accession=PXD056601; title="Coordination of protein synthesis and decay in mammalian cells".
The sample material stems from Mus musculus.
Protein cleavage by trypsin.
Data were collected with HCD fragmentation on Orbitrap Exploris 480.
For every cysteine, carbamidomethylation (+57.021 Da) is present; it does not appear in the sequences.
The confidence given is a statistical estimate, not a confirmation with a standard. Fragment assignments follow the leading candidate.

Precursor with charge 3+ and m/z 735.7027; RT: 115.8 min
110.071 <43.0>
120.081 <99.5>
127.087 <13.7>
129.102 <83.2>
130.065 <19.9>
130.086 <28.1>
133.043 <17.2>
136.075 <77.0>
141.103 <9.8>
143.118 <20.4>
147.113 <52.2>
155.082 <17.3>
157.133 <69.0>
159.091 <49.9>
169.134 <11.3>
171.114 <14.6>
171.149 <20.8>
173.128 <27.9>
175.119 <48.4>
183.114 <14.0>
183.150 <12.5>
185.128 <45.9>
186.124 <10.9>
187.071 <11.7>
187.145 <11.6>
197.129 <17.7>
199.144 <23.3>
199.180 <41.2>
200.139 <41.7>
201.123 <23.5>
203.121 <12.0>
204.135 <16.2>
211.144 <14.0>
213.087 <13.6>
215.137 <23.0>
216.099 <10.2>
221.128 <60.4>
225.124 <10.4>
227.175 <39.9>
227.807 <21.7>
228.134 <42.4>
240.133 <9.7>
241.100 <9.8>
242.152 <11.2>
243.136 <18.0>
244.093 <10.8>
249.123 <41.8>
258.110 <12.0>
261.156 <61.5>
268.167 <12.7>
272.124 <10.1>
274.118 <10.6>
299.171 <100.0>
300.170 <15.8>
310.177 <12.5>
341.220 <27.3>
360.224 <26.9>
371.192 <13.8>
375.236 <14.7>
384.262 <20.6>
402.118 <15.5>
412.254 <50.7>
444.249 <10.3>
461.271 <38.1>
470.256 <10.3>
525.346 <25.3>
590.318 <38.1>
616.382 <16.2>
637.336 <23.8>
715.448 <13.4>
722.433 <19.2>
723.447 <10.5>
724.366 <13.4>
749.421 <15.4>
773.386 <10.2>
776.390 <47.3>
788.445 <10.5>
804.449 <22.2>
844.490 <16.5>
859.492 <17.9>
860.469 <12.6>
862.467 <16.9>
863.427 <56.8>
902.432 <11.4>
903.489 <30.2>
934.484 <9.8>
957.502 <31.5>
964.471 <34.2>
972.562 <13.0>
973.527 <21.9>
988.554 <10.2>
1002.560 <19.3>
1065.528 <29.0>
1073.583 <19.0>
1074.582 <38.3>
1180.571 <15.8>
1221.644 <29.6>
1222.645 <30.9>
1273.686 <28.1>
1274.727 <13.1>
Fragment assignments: 147.113 y1 | 204.135 y2 | 261.156 y3 | 360.224 y4 | 461.271 y5 | 590.318 y6 | 776.390 y7 | 863.427 y8 | 964.471 y9 | 1065.528 y10 | 185.128 b2 | 299.171 b3 | 412.254 b4 | 525.346 b5 | 129.102 y1-H2O | 130.086 y1-NH3 | 186.124 y2-H2O | 444.249 y5-NH3 | 157.133 a2 | 384.262 a4 | 341.220 int. INI | 159.091 imm(W)
Suggested sequence: AINILLEGNSDTTSWETVGGK 99%
Precursor mass error: -4.4 ppm; Intensity explained: 36%; Backbone bonds with an ion: 14 of 20; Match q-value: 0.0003; Protein match: Ubiquitin-associated protein 2 (Ubap2, Q91VX2); Location: 85-105; Species: Mus musculus; Observed mass: 2204.086 Da; Residues whose order the peaks leave open: A1-I2, L6-D11